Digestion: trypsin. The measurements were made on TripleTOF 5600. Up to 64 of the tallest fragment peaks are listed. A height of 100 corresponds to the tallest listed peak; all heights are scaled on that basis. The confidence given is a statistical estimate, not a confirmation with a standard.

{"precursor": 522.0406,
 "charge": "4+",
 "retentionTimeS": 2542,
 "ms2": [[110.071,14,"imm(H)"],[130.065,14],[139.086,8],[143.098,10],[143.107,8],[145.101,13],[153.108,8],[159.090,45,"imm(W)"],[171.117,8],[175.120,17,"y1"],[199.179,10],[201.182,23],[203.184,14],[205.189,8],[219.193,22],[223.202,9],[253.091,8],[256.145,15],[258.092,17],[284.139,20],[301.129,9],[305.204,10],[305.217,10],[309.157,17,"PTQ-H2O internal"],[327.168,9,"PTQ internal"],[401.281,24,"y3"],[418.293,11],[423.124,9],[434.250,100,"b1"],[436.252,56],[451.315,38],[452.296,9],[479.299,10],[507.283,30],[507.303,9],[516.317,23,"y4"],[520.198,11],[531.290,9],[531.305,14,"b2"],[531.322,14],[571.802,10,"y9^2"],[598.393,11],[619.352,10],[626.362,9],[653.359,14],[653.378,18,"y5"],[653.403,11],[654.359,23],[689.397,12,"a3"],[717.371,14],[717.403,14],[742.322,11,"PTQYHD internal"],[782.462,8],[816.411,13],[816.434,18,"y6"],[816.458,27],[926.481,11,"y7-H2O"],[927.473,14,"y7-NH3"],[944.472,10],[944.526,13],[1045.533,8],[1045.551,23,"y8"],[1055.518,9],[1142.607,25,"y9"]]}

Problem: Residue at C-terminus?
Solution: Residue: arginine (R).

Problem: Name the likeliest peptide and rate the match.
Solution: (+304.21)-EPWLLPTQYHDIIR (very strong)

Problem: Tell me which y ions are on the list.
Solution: y1, y3, y4, y5, y6, y8 and y9.

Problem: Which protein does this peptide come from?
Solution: Glucosidase II alpha subunit (GANAB, A0ABI8ARR4), residues 685 to 698.

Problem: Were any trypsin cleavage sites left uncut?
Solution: None.